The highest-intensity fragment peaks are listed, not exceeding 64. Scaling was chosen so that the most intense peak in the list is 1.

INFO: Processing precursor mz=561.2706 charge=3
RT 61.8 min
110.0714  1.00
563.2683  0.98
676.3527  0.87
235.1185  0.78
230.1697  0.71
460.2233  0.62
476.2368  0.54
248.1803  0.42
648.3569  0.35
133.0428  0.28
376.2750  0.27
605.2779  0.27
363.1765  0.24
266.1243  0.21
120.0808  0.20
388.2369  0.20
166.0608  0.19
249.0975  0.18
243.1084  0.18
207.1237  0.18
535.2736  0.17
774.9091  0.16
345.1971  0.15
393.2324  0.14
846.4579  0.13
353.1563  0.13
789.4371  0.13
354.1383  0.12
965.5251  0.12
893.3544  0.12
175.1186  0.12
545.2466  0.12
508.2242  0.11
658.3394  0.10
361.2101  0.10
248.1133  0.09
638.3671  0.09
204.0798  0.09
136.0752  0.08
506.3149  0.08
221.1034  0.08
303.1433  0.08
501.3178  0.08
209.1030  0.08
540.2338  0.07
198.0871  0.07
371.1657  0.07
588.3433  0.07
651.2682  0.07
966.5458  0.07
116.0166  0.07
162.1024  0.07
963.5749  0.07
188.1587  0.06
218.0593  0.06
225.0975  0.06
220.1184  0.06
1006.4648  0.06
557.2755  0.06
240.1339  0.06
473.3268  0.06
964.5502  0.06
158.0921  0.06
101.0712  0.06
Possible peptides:
#1 [+229.1629]-MN[+0.9840]SLLGC[+57.0215]APHQHS (confidence 99%)
Bonds covered: 10 of 12
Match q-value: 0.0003
Protein match: Hemopexin (HPX, Q3SZV7)
Protein positions: 447-459
Protein's organism: Bos taurus
Precursor neutral mass: 1680.790 Da
Stretches of unproven order: C7-A8, H12-S13
Fragment matches:
Imm-H 110.0714
b3 563.2683
b4 676.3527
int(PH) 235.1185
tag ion 230.1697
b2 476.2368
a4 648.3569
Imm-C(cam) 133.0428
y5 605.2779
int(PHQ) 363.1765
int(HQ) 266.1243
y2 243.1084
int(PH-28) 207.1237
a3 535.2736
b6 846.4579
y3-18 353.1563
b5 789.4371
y3-17 354.1383
y4 508.2242
b4-18 658.3394
b1 361.2101
y5^2 303.1433
y3 371.1657
int(GC[+57.0215]) 218.0593
y2-18 225.0975
Imm-Q 101.0712

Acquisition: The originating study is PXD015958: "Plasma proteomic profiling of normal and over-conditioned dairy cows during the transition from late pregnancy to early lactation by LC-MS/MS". Sampled organism(s): Bos taurus. The study asks how the plasma proteome of dairy cows changes during the transition from late pregnancy to early lactation, and whether it differs between over-conditioned (high body condition score) and normal cows. Plasma from 5 cows per group at days -49, +7 and +21 relative to calving was measured by TMT 10plex quantitative proteomics, with a pooled internal standard in each plex. Sample conditions: strain: Holstein; material: blood plasma. The proteins had been digested by trypsin. Instrument = Q Exactive Plus.